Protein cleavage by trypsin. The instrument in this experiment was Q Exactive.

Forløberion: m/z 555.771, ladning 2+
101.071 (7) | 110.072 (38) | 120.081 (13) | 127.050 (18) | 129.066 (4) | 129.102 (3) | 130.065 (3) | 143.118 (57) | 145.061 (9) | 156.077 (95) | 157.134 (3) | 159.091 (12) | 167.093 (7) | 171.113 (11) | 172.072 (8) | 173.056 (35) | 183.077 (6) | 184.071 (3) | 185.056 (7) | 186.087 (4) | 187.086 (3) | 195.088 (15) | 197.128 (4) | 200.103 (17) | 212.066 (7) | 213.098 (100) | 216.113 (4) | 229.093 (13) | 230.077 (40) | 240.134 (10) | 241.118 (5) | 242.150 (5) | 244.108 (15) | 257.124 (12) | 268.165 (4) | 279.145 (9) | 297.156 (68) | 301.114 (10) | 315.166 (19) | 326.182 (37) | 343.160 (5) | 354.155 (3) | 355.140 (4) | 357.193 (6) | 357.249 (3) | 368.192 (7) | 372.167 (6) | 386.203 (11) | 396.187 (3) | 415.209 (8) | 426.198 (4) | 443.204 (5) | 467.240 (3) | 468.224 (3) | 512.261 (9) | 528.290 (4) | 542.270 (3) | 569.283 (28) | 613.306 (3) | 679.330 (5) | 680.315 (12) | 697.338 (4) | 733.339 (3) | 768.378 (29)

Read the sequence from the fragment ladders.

The precursor at m/z 555.771, charge 2+, has a neutral mass of 1109.527 Da.

The y ions, taken from the C-terminus, build up from water plus a proton (19.018):
y1 156.077: +137.059 = H
y2 213.098: +57.021 = G
y3 326.182: +113.084 = L/I
y4 512.261: +186.079 = W
y5 569.283: +57.022 = G
y6 697.338: +128.055 = Q
y7 768.378: +71.040 = A
From the last y ion up to MH+: 342.16 = a gap, not read here

b series from the N-terminal end, starting value H+ (1.007):
b2 173.056: +172.049 = a gap consistent with D + G
b3 230.077: +57.021 = G
b4 343.160: +113.083 = L/I

That gives <gap 172.049>GLAQGWLGH; these steps do not settle the rest. Leu and Ile weigh the same, so both are written L.

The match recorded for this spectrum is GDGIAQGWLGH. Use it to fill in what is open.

172.049: GD, 172.048 by calculation
Total: 1109.525 Da calculated, 1109.527 Da from the precursor.

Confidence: 0.99
Fragment ions:
  101.071 Q immonium
  110.072 H immonium
  143.118 int. GI-CO
  145.061 a2
  156.077 y1
  159.091 W immonium
  171.113 int. GI
  173.056 b2
  186.087 int. QG
  195.088 y2-H2O
  200.103 int. AQ
  212.066 b3-H2O
  213.098 y2
  216.113 int. GW-CO
  230.077 b3
  242.150 int. GIA
  244.108 int. GW
  257.124 int. AQG
  315.166 a4
  326.182 y3
  343.160 b4
  357.193 int. GWL
  372.167 int. QGW
  396.187 b5-H2O
  443.204 int. AQGW
  512.261 y4
  569.283 y5
  680.315 y6-NH3
  697.338 y6
  768.378 y7